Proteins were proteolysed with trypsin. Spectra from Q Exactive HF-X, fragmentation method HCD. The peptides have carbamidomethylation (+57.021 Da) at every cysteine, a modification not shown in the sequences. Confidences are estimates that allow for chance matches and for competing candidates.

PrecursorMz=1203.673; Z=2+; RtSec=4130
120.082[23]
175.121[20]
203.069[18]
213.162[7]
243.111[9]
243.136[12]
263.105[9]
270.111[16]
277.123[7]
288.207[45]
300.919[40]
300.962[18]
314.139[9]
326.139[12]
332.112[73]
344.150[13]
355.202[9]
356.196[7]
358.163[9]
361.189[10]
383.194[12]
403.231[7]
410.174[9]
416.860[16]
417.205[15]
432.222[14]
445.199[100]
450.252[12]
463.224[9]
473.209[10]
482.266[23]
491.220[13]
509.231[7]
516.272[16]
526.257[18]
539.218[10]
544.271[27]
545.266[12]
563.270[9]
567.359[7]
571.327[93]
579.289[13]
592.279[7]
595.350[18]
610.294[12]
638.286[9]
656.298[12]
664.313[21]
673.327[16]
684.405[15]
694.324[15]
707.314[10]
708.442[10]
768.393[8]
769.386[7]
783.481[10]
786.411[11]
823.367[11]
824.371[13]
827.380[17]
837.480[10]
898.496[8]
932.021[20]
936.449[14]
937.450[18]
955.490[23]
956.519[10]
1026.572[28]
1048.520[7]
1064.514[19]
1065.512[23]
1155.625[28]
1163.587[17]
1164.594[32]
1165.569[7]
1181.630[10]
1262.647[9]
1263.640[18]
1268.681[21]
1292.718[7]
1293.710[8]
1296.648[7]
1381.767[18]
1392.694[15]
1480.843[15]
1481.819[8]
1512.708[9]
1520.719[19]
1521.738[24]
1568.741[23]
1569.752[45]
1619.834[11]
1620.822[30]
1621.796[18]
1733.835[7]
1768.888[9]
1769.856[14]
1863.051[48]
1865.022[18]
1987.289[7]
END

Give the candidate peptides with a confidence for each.
SDELVPGDIVLLEAGDVIPADLR [very likely]

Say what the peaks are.
- 175.121: y1
- 203.069: b2
- 270.111: int PGD
- 288.207: y2
- 332.112: b3
- 358.163: int DEL
- 383.194: int PGDI
- 403.231: y3
- 417.205: a4
- 445.199: b4
- 482.266: int PGDIV
- 516.272: a5
- 526.257: b5-H2O
- 544.271: b5
- 571.327: y5
- 595.350: int PGDIVL
- 684.405: y6
- 783.481: y7
- 898.496: y8
- 932.021: y18 2+
- 1026.572: y10
- 1155.625: y11
- 1268.681: y12
- 1381.767: y13
- 1480.843: y14
- 1863.051: y18